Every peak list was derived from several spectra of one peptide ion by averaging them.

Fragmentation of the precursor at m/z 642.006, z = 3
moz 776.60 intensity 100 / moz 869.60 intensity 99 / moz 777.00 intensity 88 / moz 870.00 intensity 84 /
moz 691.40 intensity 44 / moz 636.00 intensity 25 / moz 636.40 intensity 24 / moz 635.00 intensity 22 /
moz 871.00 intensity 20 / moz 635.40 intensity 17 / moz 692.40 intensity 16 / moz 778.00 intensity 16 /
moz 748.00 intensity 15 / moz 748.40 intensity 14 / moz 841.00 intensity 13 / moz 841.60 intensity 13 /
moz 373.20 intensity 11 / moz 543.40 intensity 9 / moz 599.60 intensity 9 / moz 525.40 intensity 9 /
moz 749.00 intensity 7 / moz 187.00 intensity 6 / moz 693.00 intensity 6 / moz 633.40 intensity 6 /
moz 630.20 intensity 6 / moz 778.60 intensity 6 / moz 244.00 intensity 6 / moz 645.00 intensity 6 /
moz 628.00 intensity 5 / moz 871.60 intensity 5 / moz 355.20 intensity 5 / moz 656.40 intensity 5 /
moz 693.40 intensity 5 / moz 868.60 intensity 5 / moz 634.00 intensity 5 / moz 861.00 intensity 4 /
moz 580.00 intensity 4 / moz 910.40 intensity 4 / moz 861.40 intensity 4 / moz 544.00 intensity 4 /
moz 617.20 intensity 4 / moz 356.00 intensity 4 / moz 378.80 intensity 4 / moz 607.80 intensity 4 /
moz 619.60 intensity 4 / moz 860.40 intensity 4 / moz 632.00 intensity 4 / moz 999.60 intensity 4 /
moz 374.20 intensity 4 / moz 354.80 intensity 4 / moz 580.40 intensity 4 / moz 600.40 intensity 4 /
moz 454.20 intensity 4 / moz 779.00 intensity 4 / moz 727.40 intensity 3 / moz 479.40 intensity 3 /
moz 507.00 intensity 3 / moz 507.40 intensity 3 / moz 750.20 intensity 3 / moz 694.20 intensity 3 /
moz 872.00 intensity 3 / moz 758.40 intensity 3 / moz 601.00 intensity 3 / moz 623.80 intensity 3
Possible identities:
1) DAGEGLLAVQITDPDGKPK (confidence 0.99)
Modified residues: none
Chemical formula: C83H138N22O30
Monoisotopic mass: 1922.9949 Da
Explained intensity: 38%
Order not shown by the fragments: D1-A2, G3-E4, V9-K19
Fragment ions: 373.20 = b4, 374.20 = b4 iso1, 525.40 = b11-18^2 or b6-18, 543.40 = b6, 599.60 = y11^2, 635.00 = y12^2, 636.40 = prec-18^3, 656.40 = b7, 727.40 = b8, 748.00 = y14^2, 776.60 = y15^2, 841.00 = b17^2 or y16^2, 869.60 = y17^2

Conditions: In terms of species, the sample is from Danio rerio. Fragmentation by CID. MS2 resolution: low (0.5 m/z tolerance).